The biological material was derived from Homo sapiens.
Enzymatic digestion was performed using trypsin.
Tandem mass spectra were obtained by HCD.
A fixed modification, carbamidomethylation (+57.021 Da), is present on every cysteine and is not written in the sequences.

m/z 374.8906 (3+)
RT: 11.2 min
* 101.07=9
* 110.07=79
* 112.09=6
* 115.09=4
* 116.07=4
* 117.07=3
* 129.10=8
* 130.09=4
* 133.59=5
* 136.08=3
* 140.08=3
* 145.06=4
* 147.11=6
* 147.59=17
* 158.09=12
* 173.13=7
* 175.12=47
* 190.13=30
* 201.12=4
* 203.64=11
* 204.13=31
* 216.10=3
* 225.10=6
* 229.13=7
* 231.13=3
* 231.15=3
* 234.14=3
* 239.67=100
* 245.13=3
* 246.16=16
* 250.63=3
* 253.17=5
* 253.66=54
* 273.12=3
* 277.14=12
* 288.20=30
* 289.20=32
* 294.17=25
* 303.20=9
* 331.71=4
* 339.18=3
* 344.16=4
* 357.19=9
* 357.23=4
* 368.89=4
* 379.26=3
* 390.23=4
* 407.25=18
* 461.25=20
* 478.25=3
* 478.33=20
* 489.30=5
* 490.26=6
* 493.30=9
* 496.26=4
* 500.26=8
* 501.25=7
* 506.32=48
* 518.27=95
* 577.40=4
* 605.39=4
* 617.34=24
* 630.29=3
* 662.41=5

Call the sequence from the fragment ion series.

A neutral mass of 1121.650 Da follows from the precursor at m/z 374.8906 with charge 3+.

The y ions, taken from the C-terminus, build up from water plus a proton (19.018):
y1 175.12: +156.10 = R
y2 246.16: +71.04 = A
y4 461.25: +215.09 = maybe N + T, or Q + S; order not shown
y5 518.27: +57.02 = G
y6 617.34: +99.07 = V
Step from the last y ion to MH+: 505.32 = an unresolved gap

b-ion series, N-terminus onward, starting at 1.007 (a proton):
b2 294.17: +293.16 = maybe H + R; order not shown
b3 407.25: +113.08 = L/I
b4 506.32: +99.07 = V
b5 605.39: +99.07 = V
b6 662.41: +57.02 = G

From these steps alone: [gap 293.16]LVVG[gap 215.09]AR. Leu and Ile weigh the same, so both are written L.

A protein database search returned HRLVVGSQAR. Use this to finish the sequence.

Gap 293.16 -> HR (293.160)
Gap 215.09 -> SQ (215.091)
The peptide's calculated mass is 1121.642 Da.

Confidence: secure, 99%
Peak identities:
| m/z | ion |
|---|---|
| 101.07 | Q immonium |
| 110.07 | H immonium |
| 112.09 | R-NH3 immonium |
| 117.07 | internal GS-CO |
| 145.06 | internal GS |
| 147.59 | b2^2+ |
| 158.09 | y1-NH3 |
| 175.12 | y1 |
| 204.13 | b3^2+ |
| 216.10 | internal SQ |
| 229.13 | y2-NH3 |
| 231.13 | y4^2+ |
| 246.16 | y2 |
| 250.63 | y5-H2O^2+ |
| 253.66 | b4^2+ |
| 273.12 | internal GSQ |
| 277.14 | b2-NH3 |
| 294.17 | b2 |
| 303.20 | b5^2+ |
| 331.71 | b6^2+ |
| 344.16 | internal GSQA |
| 357.19 | y3-NH3 |
| 368.89 | prec-H2O^3+ |
| 379.26 | a3 |
| 390.23 | b3-NH3 |
| 407.25 | b3 |
| 461.25 | y4 |
| 478.33 | a4 |
| 489.30 | b4-NH3 |
| 493.30 | y9^2+ |
| 500.26 | y5-H2O |
| 501.25 | y5-NH3 |
| 506.32 | b4 |
| 518.27 | y5 |
| 577.40 | a5 |
| 605.39 | b5 |
| 617.34 | y6 |
| 662.41 | b6 |